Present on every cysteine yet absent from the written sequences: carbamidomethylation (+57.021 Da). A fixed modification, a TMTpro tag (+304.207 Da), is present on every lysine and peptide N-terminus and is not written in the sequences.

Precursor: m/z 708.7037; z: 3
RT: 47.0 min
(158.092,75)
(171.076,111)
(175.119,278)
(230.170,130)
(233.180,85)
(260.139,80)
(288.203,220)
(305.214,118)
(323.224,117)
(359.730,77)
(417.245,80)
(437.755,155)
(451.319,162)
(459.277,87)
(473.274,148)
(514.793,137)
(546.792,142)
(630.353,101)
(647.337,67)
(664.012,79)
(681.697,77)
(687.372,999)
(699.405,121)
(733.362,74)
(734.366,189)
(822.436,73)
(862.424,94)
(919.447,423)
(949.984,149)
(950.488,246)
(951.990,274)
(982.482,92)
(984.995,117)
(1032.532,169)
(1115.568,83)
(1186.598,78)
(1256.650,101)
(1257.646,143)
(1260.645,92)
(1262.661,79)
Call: RGEVQAM(+15.99)LGQSTEELR (99%)
Formula: C81[13C]7H151N25[15N]2O31S
Calculated mass: 2123.0966 Da
Precursor error: -3.4 ppm
Bond coverage: 10 of 15
Source protein: Apolipoprotein E (APOE, P02649)
Specificity: one end was not made by the enzyme
Order taken from the database: R1-Q5, T12-E13
Peak annotations: y1-NH3 = 158.09; y1 = 175.12; y2 = 288.20; whole tag = 305.21; y3 = 417.25; b5^2+ = 437.76; b6^2+ = 473.27; b7^2+ = 546.79; b3-NH3 = 630.35; y5 = 647.34; p-CH4SO^3+ = 687.37; y6 = 734.37; y7 = 862.42; y8 = 919.45; y9 = 1032.53; y10-CH4SO = 1115.57; y11-CH4SO = 1186.60

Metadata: The sample originates from Homo sapiens. Proteolysis was carried out with trypsin. Measured on Orbitrap Exploris 480 (HCD).